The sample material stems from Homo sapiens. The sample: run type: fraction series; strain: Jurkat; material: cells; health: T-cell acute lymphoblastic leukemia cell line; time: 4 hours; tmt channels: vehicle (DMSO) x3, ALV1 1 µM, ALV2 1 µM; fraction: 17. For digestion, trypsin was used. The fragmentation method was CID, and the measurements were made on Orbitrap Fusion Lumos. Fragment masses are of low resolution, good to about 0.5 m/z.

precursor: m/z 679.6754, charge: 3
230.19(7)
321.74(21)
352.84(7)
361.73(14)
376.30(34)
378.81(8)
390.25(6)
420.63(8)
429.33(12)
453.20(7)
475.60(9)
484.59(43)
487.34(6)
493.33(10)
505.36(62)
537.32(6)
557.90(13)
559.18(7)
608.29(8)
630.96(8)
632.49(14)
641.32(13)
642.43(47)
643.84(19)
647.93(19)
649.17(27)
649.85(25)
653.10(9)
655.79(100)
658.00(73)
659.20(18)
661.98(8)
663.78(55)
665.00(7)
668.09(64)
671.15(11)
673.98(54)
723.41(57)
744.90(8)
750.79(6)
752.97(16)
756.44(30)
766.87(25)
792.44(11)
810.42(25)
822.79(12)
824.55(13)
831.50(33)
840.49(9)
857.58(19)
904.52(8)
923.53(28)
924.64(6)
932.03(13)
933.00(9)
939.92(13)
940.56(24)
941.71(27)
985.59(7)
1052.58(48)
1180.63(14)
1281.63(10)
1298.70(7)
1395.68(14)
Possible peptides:
#1 (+229.16)-C(+57.02)FADSLEQTNHEK(+229.16), 99%
Mods: a TMT 6/10/11-plex tag on the N-terminus, carbamidomethylation on C1 and a TMT 6/10/11-plex tag on K13
Chemical formula: C81[13C]8H139N21[15N]2O29S
Monoisotopic mass: 2036.0039 Da
Matched intensity: 56%
Cleavages seen: 12 of 12
Protein match: Reticulon-4 (RTN4, Q9NQC3)
Measured neutral mass: 2036.004 Da
Explained peaks: y3²⁺ at 321.74; y1 at 376.30; y4²⁺ at 378.81; b1 at 390.25; y5²⁺ at 429.33; b6-H2O²⁺ at 453.20; y2-H2O at 487.34; y6²⁺ at 493.33; y2 at 505.36; b2 at 537.32; y7²⁺ at 557.90; b3 at 608.29; b9-H2O²⁺ at 632.49; b9²⁺ at 641.32; y3 at 642.43; y9²⁺ at 658.00; p-H2O³⁺ at 673.98; b4 at 723.41; y11²⁺ at 750.79; y4 at 756.44; b11²⁺ at 766.87; b5-H2O at 792.44; b5 at 810.42; y12²⁺ at 824.55; b12²⁺ at 831.50; y5-NH3 at 840.49; y5 at 857.58; b6 at 923.53; b6 M+1 at 924.64; y6 at 985.59; b7 at 1052.58; b8 at 1180.63; b9 at 1281.63; b10 at 1395.68